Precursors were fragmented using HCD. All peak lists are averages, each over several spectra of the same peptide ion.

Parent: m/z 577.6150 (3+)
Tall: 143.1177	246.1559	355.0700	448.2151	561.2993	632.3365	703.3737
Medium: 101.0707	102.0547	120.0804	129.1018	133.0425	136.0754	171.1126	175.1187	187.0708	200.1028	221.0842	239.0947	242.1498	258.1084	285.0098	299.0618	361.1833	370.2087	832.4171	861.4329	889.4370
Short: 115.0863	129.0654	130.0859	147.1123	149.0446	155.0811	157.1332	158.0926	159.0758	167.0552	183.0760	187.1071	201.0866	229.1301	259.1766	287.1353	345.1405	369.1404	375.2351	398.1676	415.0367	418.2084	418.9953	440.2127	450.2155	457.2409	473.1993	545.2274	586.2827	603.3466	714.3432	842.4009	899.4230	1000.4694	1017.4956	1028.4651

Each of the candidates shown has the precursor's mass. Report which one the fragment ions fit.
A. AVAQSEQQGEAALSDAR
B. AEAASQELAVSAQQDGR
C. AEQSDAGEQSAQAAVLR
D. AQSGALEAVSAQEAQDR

A fits best.

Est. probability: 99%
Fragment ions: 175.1187: y1, 246.1559: y2, 361.1833: y3, 448.2151: y4, 561.2993: y5, 632.3365: y6, 703.3737: y7, 832.4171: y8, 889.4370: y9, 1017.4956: y10, 171.1126: b2, 242.1498: b3, 370.2087: b4, 457.2409: b5, 586.2827: b6, 714.3432: b7, 842.4009: b8, 899.4230: b9, 1028.4651: b10, 158.0926: y1-NH3, 229.1301: y2-NH3, 1000.4694: y10-NH3, 440.2127: b5-NH3, 143.1177: a2, 159.0758: internal GE-CO, 183.0760: internal EA-H2O, 187.0708: internal GE, 200.1028: internal AQ, 201.0866: internal EA, 258.1084: internal EQ, 287.1353: internal AQS, 345.1405: internal QSE, 473.1993: internal QSEQ, 101.0707: imm. Q, 102.0547: imm. E